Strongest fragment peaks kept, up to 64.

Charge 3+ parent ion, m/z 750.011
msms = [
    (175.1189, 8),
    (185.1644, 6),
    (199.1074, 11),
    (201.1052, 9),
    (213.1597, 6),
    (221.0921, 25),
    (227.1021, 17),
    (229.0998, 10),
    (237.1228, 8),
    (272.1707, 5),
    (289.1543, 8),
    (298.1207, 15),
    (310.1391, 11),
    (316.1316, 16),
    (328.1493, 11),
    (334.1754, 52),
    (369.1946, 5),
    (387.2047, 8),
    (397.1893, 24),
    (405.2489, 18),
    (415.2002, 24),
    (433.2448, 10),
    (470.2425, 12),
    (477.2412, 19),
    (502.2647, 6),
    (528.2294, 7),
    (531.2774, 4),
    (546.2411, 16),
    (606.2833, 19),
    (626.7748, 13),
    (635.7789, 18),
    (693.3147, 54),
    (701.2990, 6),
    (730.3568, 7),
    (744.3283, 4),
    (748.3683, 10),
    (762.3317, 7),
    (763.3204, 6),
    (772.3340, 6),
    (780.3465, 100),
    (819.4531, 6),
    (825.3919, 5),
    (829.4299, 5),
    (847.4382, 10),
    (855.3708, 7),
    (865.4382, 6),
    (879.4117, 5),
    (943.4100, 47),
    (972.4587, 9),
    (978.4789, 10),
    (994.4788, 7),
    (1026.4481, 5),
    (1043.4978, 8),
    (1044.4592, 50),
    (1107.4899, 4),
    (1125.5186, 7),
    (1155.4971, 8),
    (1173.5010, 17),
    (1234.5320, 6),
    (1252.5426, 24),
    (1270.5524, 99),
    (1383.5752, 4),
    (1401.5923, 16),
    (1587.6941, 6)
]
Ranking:
  YGLVPMSVMPETYSSENTSR (0.99)
Chemical formula: C96H150N24O34S2; Explained intensity: 83%; Neutral mass: 2247.011 Da
Labelled peaks: y7 at 780.3465, y11 at 1270.5524, y6 at 693.3147, b3 at 334.1754, y9 at 1044.4592, y8 at 943.4100, b2 at 221.0921, y11-H2O at 1252.5426, internal VPMS at 415.2002, y5 at 606.2833, y4 at 477.2412, y11^2 at 635.7789, a4 at 405.2489, y10 at 1173.5010, internal PE at 227.1021, y12 at 1401.5923, internal PMS at 316.1316, internal PMSVM at 546.2411, internal PMS-H2O at 298.1207, y11-H2O^2 at 626.7748, internal PET-H2O at 310.1391, internal PE-CO at 199.1074, internal PET at 328.1493, b9 at 978.4789, internal PM at 229.0998, b4 at 433.2448, b7 at 748.3683, b8 at 847.4382, internal PM-CO at 201.1052, y10-H2O at 1155.4971, y1 at 175.1189, y7-H2O at 762.3317, b7-H2O at 730.3568, y14 at 1587.6941, y12^2 at 701.2990, internal LV at 213.1597, internal LV-CO at 185.1644, y7-NH3 at 763.3204, y9-H2O at 1026.4481, b8-H2O at 829.4299, y12-H2O at 1383.5752

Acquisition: Organism of origin: Segatella baroniae B14. Recorded for this sample: strain: B14; material: cells; medium: M2-B. Enzyme: trypsin. Spectra were acquired by HCD fragmentation; the instrument was Q Exactive HF.